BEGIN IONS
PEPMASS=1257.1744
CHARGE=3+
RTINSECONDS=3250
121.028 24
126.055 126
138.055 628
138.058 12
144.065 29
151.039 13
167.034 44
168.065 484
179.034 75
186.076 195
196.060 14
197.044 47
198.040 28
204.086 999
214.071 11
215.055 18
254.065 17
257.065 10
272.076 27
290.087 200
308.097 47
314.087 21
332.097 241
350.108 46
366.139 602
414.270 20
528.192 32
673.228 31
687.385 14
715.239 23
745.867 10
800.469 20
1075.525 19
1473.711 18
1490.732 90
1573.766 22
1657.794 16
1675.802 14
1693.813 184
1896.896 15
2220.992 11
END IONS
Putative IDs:
1. N[Glycan:HexNAc5Hex4NeuGc2]STLC[Carbamidomethyl]DLC[Carbamidomethyl]IGPLK picked at isotope +1 - 90%
PTMs: an N-glycan of composition HexNAc5Hex4NeuGc2 on N1, carbamidomethylation on C5 and carbamidomethylation on C8 | Chemical formula: C148H246N24O84S2 | Matched intensity: 80% | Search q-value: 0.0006 | Neutral mass: 3768.501 Da (M+1 peak)
Interpreted peaks: 414.27 = y4 | 687.39 = y6 | 800.47 = y7 | 1075.53 = y9 | 138.06 = HexNAc fragment oxonium | 144.07 = HexNAc fragment oxonium | 168.07 = HexNAc-2H2O oxonium | 186.08 = HexNAc-H2O oxonium | 204.09 = HexNAc oxonium | 290.09 = NeuGc-H2O oxonium | 308.10 = NeuGc oxonium | 366.14 = HexHexNAc oxonium | 528.19 = Hex2HexNAc oxonium | 745.87 = Y0++ | 1490.73 = Y0 | 1693.81 = Y1 | 1896.90 = Y2 | 2220.99 = Y4

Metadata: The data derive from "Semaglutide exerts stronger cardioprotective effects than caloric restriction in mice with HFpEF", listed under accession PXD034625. The sample was taken from Mus musculus. Aged female mice were fed a high-fat diet with angiotensin II infusion to model HFpEF, then treated with semaglutide, vehicle or pair feeding, and compared with chow controls. Left ventricle and plasma proteomes were measured. Sample details: material: blood plasma. The digest was prepared with trypsin. Dissociation method: HCD.